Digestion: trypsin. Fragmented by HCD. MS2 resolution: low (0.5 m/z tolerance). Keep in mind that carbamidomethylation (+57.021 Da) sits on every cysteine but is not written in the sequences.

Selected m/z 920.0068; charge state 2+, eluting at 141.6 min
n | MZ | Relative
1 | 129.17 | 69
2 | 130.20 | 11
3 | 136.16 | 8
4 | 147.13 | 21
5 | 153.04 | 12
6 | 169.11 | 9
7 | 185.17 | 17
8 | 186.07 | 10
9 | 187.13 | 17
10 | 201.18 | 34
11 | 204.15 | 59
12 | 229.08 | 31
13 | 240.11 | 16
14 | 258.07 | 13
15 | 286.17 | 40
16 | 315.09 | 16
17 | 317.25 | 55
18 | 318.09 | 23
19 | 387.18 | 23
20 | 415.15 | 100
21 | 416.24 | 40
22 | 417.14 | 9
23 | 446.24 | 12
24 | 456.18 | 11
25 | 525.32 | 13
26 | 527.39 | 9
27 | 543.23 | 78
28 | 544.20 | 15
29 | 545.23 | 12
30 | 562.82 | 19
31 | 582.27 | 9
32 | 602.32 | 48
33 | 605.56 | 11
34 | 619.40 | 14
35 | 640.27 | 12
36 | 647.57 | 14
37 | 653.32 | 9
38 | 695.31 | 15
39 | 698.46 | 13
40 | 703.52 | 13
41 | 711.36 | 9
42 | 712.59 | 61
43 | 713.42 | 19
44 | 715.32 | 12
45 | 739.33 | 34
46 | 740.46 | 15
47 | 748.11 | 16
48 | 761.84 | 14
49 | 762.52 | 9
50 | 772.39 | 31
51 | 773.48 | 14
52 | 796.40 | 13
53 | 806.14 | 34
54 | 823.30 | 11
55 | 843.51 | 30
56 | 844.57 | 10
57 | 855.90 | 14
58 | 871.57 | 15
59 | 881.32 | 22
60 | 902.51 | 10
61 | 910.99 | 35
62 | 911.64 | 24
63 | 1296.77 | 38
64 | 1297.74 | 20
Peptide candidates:
  PMGEKPVGSLAGIGEVLGK (99%)
Mods: none
Theoretical neutral mass: 1837.9972 Da
Backbone bonds with an ion: 16 of 18
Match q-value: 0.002
Cleavage: one end was not made by the enzyme
Order not shown by the fragments: S9-L10, G14-E15
Fragment assignments:
y_1-18 129.17
y_1 147.13
y_2-17 187.13
a_2 201.18
y_2 204.15
b_2 229.08
a_3 258.07
b_3 286.17
y_3 317.25
a_4 387.18
b_4 415.15
b_5-18 525.32
y_5-18 527.39
b_5 543.23
b_5 iso1 544.20
b_12(2+) 562.82
y_6 602.32
b_13(2+) 619.40
b_6 640.27
y_7-17 698.46
a_7 711.36
b_15(2+) 712.59
y_7 715.32
b_7 739.33
b_7 iso1 740.46
y_8 772.39
y_8 iso1 773.48
b_8 796.40
y_17(2+) 806.14
y_9 843.51
y_9 iso1 844.57
y_18(2+) 871.57
p-18(2+) 910.99
y_14 1296.77
y_14 iso1 1297.74